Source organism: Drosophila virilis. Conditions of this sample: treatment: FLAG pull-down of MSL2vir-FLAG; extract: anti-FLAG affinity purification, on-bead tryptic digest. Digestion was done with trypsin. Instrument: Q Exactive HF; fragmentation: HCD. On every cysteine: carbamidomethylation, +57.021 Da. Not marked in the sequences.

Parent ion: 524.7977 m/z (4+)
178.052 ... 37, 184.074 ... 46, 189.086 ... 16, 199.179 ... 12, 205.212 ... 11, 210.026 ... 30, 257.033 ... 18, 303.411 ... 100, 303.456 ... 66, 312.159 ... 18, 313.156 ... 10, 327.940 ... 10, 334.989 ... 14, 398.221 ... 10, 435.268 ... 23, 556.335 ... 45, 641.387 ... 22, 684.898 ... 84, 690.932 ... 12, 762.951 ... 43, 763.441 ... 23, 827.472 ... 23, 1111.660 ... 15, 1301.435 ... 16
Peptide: DTLLEGVSGILEHSLTKKR
Reliability: 90%
Alternatives: none found
Mods: none
Elemental formula: C91H158N26O30
Error: -1.0 ppm
Share of listed intensity explained: 41%
Backbone bonds with an ion: 6 of 18
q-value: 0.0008
Observed mass: 2095.162 Da
Residues whose order the peaks leave open: D1-L4, G6-V7, G9-I10, L11-E12, H13-R19
Ions assigned: y(7)^2+ = 435.268; y(9) = 1111.660; y(9)^2+ = 556.335; y(11)^2+ = 641.387; y(12)^2+ = 684.898; y(14)^2+ = 762.951; y(15)^2+ = 827.472; b(3)-18 = 312.159; a(2) = 189.086